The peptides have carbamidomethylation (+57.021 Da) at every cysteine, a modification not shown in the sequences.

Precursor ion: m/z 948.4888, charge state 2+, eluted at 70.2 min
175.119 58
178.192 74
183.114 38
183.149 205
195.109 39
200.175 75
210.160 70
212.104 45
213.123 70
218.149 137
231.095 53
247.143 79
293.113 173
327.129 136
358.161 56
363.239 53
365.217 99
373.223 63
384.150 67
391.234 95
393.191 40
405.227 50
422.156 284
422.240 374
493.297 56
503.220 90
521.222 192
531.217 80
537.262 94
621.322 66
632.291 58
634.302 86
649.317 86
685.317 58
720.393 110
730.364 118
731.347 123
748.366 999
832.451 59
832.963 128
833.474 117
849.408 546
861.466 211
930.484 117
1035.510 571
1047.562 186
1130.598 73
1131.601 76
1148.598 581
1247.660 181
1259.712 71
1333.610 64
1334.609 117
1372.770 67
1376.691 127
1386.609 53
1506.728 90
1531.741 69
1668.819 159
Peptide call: KVYEEVLSVTPNDGFAK
P(correct): 99%
Modifications: none; Precursor mass error: -2.4 ppm; Matched intensity: 79%; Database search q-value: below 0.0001; Protein match: Aspartyl/asparaginyl beta-hydroxylase (ASPH, Q12797); Taxon: Homo sapiens; Measured neutral mass: 1894.963 Da; Residues the ladder does not order: K1-V2, V6-L7, S8-V9, P11-N12, A16-K17
Fragment assignments:
200.175  a(2)
210.160  b(2)-H2O
212.104  internal PN
218.149  y(2)
293.113  internal YE
327.129  internal PND
358.161  internal EEV
363.239  a(3)
365.217  y(3)
373.223  b(3)-H2O
384.150  internal PNDG
391.234  b(3)
422.156  internal YEE
422.240  y(4)
521.222  internal VYEE
531.217  internal PNDGF
537.262  y(5)
621.322  a(5)
632.291  b(5)-NH3
649.317  b(5)
730.364  b(6)-H2O
731.347  b(6)-NH3
748.366  y(7)
833.474  a(7)
849.408  y(8)
861.466  b(7)
930.484  b(8)-H2O
1035.510  y(10)
1047.562  b(9)
1130.598  b(10)-H2O
1131.601  b(10)-NH3
1148.598  b(10)
1247.660  y(12)
1376.691  y(13)
1531.741  b(14)
1668.819  y(15)

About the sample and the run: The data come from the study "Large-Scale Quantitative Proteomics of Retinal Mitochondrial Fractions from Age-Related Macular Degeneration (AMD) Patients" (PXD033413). Origin (species): Homo sapiens. The sample: material: retinal pigment epithelium, organelle-enriched fraction; clinical group: early AMD (Minnesota Grading System stage 2). Proteins were cut into peptides with trypsin. Mass spectrometer used: Orbitrap Fusion Lumos.